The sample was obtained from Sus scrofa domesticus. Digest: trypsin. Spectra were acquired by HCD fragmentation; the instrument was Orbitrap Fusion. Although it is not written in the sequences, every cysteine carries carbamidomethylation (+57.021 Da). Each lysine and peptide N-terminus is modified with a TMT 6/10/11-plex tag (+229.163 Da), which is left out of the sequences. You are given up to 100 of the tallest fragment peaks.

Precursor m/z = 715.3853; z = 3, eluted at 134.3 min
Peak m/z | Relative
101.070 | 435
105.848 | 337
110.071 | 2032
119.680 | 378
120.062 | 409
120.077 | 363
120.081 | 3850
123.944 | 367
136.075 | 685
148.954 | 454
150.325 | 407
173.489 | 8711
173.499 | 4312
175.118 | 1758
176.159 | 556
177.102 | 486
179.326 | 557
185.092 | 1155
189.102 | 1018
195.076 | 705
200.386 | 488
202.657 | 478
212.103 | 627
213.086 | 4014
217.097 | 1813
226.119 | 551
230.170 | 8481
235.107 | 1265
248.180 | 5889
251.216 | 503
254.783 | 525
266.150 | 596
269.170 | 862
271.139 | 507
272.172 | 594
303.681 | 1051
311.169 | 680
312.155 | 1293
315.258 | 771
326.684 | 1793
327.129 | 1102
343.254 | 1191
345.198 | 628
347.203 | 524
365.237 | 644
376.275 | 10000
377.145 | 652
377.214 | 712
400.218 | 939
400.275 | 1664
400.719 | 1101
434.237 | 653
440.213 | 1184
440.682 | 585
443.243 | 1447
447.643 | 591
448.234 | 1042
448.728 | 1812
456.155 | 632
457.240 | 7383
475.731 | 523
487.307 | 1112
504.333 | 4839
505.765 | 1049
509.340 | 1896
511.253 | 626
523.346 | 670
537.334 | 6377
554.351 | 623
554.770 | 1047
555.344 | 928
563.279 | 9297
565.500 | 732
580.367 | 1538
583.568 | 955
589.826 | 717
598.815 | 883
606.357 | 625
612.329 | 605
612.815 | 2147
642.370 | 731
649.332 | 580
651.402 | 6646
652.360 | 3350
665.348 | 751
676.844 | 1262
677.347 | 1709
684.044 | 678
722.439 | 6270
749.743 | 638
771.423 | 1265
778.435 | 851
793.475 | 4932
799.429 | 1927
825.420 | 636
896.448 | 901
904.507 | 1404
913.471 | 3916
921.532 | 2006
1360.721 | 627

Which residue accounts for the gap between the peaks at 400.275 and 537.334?
Delta = 137.059; match: histidine (H) (residue mass 137.059).

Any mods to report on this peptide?
No, none to report.

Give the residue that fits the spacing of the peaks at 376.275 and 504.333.
The distance between the peaks is 128.058, which fits the residue mass of glutamine (Q), 128.059.

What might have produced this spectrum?
1. LGHDFNPNVQAAFQK | 0.90

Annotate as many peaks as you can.
376.275 y1+ | 504.333 y2+ | 651.402 y3+ | 722.439 y4+ | 793.475 y5+ | 921.532 y6+ | 343.254 b1+ | 400.275 b2+ | 537.334 b3+ | 269.170 b3++ | 652.360 b4+ | 326.684 b4++ | 799.429 b5+ | 400.218 b5++ | 913.471 b6+ | 457.240 b6++ | 505.765 b7++ | 487.307 y2-NH3+ | 904.507 y6-NH3+ | 896.448 b6-NH3+ | 448.234 b6-H2O++ | 448.728 b6-NH3++ | 315.258 a1+ | 509.340 a3+ | 212.103 int NP | 271.139 int QAA | 311.169 int PNV | 377.145 int DFN | 101.070 immonium Q | 110.071 immonium H | 120.081 immonium F | 230.170 intact tag